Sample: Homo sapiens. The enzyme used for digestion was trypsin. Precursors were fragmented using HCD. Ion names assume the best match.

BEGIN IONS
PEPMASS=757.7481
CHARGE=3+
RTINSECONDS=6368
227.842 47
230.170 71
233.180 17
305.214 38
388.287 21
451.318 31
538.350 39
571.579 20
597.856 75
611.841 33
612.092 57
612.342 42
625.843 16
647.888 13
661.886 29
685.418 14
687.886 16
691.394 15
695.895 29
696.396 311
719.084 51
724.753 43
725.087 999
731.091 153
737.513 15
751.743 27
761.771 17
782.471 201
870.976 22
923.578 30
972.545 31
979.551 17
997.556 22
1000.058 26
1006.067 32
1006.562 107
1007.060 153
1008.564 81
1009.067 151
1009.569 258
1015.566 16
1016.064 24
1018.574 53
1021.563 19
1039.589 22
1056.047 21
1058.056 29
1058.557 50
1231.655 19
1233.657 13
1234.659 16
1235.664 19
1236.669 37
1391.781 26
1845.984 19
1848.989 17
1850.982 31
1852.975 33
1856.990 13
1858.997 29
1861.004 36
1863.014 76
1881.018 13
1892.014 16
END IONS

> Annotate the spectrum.
intact tag 305.214; y1 451.318; y2 538.350; b5++ 597.856; y8-H3PO4++ 625.843; b6++ 661.886; y3 685.418; b7-H3PO4++ 696.396; prec-H3PO4+++ 725.087; b1 737.513; prec-H2O+++ 751.743; y4 782.471; b3 923.578; y6-H3PO4 979.551; b7-H3PO4 1391.781

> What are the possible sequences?
(tmtpro)-K(tmtpro)ADRDQS(ph)PFSK(tmtpro)
Conf.: secure

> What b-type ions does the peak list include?
b1, b3, b5 and b6.

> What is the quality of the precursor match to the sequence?
m/z calculated: 757.7487. Resulting error: -0.8 ppm.

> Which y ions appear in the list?
y1, y2, y3 and y4.